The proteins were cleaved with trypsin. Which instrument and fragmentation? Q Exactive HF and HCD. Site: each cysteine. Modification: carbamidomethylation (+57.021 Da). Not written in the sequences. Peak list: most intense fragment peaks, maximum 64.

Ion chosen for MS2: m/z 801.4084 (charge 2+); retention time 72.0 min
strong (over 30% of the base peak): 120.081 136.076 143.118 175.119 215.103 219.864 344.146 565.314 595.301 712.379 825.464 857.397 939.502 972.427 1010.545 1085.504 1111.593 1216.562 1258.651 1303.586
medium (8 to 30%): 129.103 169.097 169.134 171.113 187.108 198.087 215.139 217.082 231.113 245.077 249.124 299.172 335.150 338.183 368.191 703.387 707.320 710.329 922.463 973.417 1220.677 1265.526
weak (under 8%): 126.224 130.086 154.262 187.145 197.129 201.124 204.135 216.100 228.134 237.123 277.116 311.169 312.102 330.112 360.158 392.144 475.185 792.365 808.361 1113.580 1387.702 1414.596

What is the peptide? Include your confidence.
VDEFTANLFNIYR
Estimated confidence: fairly confident, 90%

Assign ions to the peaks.
120.081  imm F
136.076  imm Y
175.119  y1
187.108  a2
215.103  b2
217.082  internal DE-CO
228.134  internal NL
231.113  internal FT-H2O
245.077  internal DE
249.124  internal FT
277.116  internal EF
299.172  internal ANL
338.183  y2
344.146  b3
392.144  internal DEF
565.314  y4
712.379  y5
825.464  y6
939.502  y7
1010.545  y8
1111.593  y9
1258.651  y10
1387.702  y11